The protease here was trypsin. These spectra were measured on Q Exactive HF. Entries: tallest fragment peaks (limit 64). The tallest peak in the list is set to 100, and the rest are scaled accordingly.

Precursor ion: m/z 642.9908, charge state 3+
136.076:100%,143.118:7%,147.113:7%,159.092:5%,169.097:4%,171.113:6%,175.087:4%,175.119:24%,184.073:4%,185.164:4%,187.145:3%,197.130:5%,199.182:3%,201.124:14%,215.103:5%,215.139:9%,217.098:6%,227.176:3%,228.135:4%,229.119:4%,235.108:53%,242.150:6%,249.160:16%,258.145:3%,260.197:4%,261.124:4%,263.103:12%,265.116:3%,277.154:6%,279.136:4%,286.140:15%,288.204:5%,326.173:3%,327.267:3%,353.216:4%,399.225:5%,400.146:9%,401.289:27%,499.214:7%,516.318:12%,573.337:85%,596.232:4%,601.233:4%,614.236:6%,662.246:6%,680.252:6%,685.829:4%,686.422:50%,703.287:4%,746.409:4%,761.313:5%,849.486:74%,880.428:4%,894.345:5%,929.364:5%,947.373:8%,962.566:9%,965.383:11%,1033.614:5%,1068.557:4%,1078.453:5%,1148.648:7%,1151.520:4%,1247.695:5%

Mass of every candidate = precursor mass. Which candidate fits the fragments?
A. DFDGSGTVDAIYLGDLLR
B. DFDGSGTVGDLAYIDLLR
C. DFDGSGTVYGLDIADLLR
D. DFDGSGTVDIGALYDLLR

It is A, DFDGSGTVDAIYLGDLLR. Matched fragment ions of the b and y series: 16 for A, 8 for B, 8 for C and 10 for D.

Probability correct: 0.99
Peak identities:
136.076 → Imm-Y
143.118 → int(LG-CO)
171.113 → int(LG)
175.119 → y1
199.182 → int(LL-CO)
201.124 → int(TV)
215.103 → int(VD)
227.176 → int(LL)
229.119 → int(DL)
235.108 → a2
249.160 → int(IY-CO)
258.145 → int(GTV)
263.103 → b2
277.154 → int(IY)
286.140 → int(VDA)
288.204 → y2
399.225 → int(VDAI)
401.289 → y3
516.318 → y4
573.337 → y5
662.246 → b7-H2O
680.252 → b7
686.422 → y6
761.313 → b8-H2O
849.486 → y7
894.345 → b9
947.373 → b10-H2O
962.566 → y8
965.383 → b10
1033.614 → y9
1078.453 → b11
1148.648 → y10
1247.695 → y11